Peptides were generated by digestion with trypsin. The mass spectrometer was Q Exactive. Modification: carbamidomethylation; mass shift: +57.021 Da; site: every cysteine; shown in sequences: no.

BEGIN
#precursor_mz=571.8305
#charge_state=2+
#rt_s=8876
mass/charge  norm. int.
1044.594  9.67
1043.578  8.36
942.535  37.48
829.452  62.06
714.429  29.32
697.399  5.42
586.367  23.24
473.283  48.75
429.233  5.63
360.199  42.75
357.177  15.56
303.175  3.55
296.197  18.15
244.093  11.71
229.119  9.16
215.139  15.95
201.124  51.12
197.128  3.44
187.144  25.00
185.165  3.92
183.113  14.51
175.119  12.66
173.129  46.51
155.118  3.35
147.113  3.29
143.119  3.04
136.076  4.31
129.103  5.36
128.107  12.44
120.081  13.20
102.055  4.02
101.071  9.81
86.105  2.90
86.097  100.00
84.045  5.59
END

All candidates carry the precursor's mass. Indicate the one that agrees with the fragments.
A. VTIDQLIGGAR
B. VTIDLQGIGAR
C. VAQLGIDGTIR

A, that is, VTIDQLIGGAR.

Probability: 0.99
Explained peaks: [(84.05, "imm Q-NH3"), (86.10, "imm L/I"), (101.07, "imm Q"), (173.13, "a2"), (175.12, "y1"), (183.11, "b2-H2O"), (187.14, "internal-TI-CO"), (197.13, "internal-TI-H2O"), (201.12, "b2"), (215.14, "internal-TI"), (229.12, "internal-ID"), (244.09, "internal-DQ"), (296.20, "b3-H2O"), (303.18, "y3"), (357.18, "internal-IDQ"), (360.20, "y4"), (429.23, "b4"), (473.28, "y5"), (586.37, "y6"), (697.40, "y7-NH3"), (714.43, "y7"), (829.45, "y8"), (942.54, "y9"), (1043.58, "y10")]